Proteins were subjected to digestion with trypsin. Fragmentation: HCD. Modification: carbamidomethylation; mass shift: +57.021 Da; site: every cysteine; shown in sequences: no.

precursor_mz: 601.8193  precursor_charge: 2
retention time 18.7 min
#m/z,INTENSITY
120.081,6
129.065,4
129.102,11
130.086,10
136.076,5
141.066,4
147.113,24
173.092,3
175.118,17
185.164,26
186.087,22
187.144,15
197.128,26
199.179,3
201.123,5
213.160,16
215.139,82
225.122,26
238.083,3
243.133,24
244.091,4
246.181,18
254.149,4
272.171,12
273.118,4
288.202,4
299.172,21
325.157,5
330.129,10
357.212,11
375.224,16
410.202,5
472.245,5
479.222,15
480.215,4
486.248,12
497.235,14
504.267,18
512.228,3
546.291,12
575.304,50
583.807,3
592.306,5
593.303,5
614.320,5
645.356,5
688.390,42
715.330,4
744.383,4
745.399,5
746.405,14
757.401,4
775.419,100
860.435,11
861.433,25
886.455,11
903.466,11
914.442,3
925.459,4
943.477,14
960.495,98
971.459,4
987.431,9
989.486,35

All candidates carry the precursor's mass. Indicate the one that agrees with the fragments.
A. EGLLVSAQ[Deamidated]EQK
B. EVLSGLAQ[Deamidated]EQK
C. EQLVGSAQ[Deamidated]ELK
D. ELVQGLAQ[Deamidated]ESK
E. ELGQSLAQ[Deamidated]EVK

E (ELGQSLAQ[Deamidated]EVK). A count of matched b and y ions gives 2 for A, 3 for B, 2 for C, 4 for D and 9 for E.

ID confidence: 99%
Identified fragments: 775.419 is y(7); 960.495 is y(9); 215.139 is a(2); 575.304 is y(5); 688.390 is y(6); 225.122 is b(2)-H2O; 243.133 is b(2); 147.113 is y(1); 186.087 is internal GQ; 299.172 is internal LGQ; 504.267 is y(4); 246.181 is y(2); 375.224 is y(3); 943.477 is y(9)-NH3; 497.235 is b(5)-H2O; 357.212 is y(3)-H2O; 129.102 is y(1)-H2O; 886.455 is y(8)-NH3; 130.086 is y(1)-NH3; 330.129 is internal AQ[Deamidated]E; 201.123 is internal SL; 472.245 is y(9)-NH3++; 593.303 is precursor-NH3++; 410.202 is b(4)-H2O; 757.401 is y(7)-H2O; 273.118 is internal GQS